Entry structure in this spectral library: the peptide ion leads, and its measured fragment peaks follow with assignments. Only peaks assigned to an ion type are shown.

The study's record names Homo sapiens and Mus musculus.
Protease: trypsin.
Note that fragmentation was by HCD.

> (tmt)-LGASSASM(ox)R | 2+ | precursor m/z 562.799
158.092 [0.02] = y1-NH3
175.119 [0.06] = y1
230.170 [0.11] = cleaved tag
315.259 [0.04] = a1
343.254 [0.04] = b1
400.276 [0.02] = b2
471.313 [0.02] = b3
530.801 [1.00] = precursor-CH4SO(2+)
558.345 [0.02] = b4
590.290 [0.01] = y6-CH4SO
617.383 [0.02] = a5
627.365 [0.01] = b5-H2O
645.377 [0.04] = b5
688.419 [0.01] = a6
716.414 [0.04] = b6
718.348 [0.06] = y8-CH4SO
775.451 [0.02] = a7
785.433 [0.01] = b7-H2O
803.445 [0.04] = b7
Reliability: 99%

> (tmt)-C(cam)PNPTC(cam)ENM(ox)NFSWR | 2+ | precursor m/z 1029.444
158.092 [0.04] = y1-NH3
159.091 [0.08] = imm W
175.119 [0.19] = y1
212.103 [0.11] = int(PN)
230.170 [0.94] = cleaved tag
344.171 [0.12] = y2-NH3
361.199 [0.11] = y2
362.205 [0.96] = a1
390.200 [1.00] = b1
431.206 [0.05] = y3-NH3
448.228 [0.08] = y3
487.253 [0.05] = b2
488.177 [0.04] = int(PTC(cam)E)
573.299 [0.18] = a3
595.299 [0.10] = y4
601.295 [0.38] = b3
692.318 [0.07] = y5-NH3
709.338 [0.12] = y5
792.373 [0.07] = y6-CH4SO
799.406 [0.04] = b5
931.425 [0.04] = a6
959.426 [0.05] = b6
970.411 [0.03] = y7
997.439 [0.43] = precursor-CH4SO(2+)
1035.463 [0.05] = y8-CH4SO
1088.461 [0.07] = b7
1202.505 [0.05] = b8
1507.636 [0.05] = y12-CH4SO
1604.676 [0.54] = y13-CH4SO
1668.679 [0.05] = y13
Reliability: 99%

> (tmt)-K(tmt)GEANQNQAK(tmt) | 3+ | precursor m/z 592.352
230.169 [1.00] = cleaved tag
322.727 [0.10] = b2(2+)
376.275 [0.72] = y1
387.249 [0.40] = b3(2+)
400.728 [0.07] = y5-NH3(2+)
422.769 [0.14] = b4(2+)
447.312 [0.68] = y2
479.790 [0.48] = b5(2+)
543.818 [0.31] = b6(2+)
544.321 [0.34] = b6(2+) iso1
558.345 [0.25] = y3-NH3
575.369 [0.30] = y3
586.676 [0.14] = precursor-NH3(3+)
600.839 [0.32] = b7(2+)
656.363 [0.08] = b8-NH3(2+)
664.868 [0.11] = b8(2+)
689.412 [0.40] = y4
700.386 [0.14] = b9(2+)
800.449 [0.25] = y5-NH3
817.462 [0.07] = y5
931.506 [0.09] = y6
958.571 [0.17] = b5
Reliability: 99%

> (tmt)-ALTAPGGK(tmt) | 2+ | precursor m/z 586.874
230.170 [1.00] = cleaved tag
273.212 [0.30] = a1
294.190 [0.05] = y4(2+)
301.207 [0.79] = b1
376.276 [0.19] = y1
386.297 [0.18] = a2
414.292 [0.55] = b2
433.298 [0.10] = y2
487.345 [0.09] = a3
490.319 [0.14] = y3
497.329 [0.11] = b3-H2O
515.339 [0.76] = b3
568.366 [0.16] = b4-H2O
577.869 [0.09] = precursor-H2O(2+)
658.409 [0.42] = y5
740.452 [0.03] = b6
759.456 [0.36] = y6
797.471 [0.03] = b7
872.540 [0.22] = y7
Reliability: 99%

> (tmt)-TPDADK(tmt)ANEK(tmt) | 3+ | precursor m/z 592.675
230.170 [1.00] = cleaved tag
303.223 [0.23] = a1
331.218 [0.31] = b1
376.275 [0.19] = y1
399.152 [0.04] = int(PDAD)
505.315 [0.05] = y2
524.331 [0.26] = y5(2+)
525.280 [0.05] = b3-H2O
543.297 [0.17] = b3
617.362 [0.22] = y7(2+)
619.361 [0.08] = y3
690.395 [0.10] = y4
723.402 [0.35] = y9(2+)
729.360 [0.11] = b5
Reliability: 99%

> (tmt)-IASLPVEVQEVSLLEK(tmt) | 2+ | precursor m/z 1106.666
169.133 [0.07] = int(PV-CO)
197.128 [0.07] = int(PV)
201.122 [0.02] = int(SL)
228.133 [0.02] = int(VQ)
230.170 [0.88] = cleaved tag
258.108 [0.06] = int(QE)
315.259 [0.28] = a1
326.171 [0.18] = int(PVE)
339.165 [0.03] = int(EVQ-H2O)
343.254 [0.38] = b1
357.176 [0.08] = int(EVQ)
376.275 [0.37] = y1
386.296 [0.07] = a2
397.245 [0.03] = int(SLPV)
414.291 [0.44] = b2
425.239 [0.09] = int(PVEV)
473.328 [0.15] = a3
483.312 [0.19] = b3-H2O
486.218 [0.03] = int(EVQE)
501.323 [1.00] = b3
505.318 [0.22] = y2
553.297 [0.06] = int(PVEVQ)
586.412 [0.26] = a4
596.397 [0.15] = b4-H2O
614.407 [0.49] = b4
618.402 [0.19] = y3
682.340 [0.08] = int(PVEVQE)
711.460 [0.04] = b5
731.485 [0.10] = y4
810.528 [0.10] = b6
818.517 [0.23] = y5
911.573 [0.03] = a7
917.585 [0.10] = y6
939.568 [0.13] = b7
1038.640 [0.06] = b8
1039.639 [0.07] = b8 iso1
1046.629 [0.06] = y7
1157.665 [0.03] = y8-NH3
1166.702 [0.03] = b9
1167.696 [0.03] = b9 iso1
1174.685 [0.07] = y8
1273.757 [0.04] = y9
1274.755 [0.06] = y9 iso1
1295.740 [0.04] = b10
1296.745 [0.05] = b10 iso1
1402.791 [0.03] = y10
1598.917 [0.08] = y12
Reliability: 99%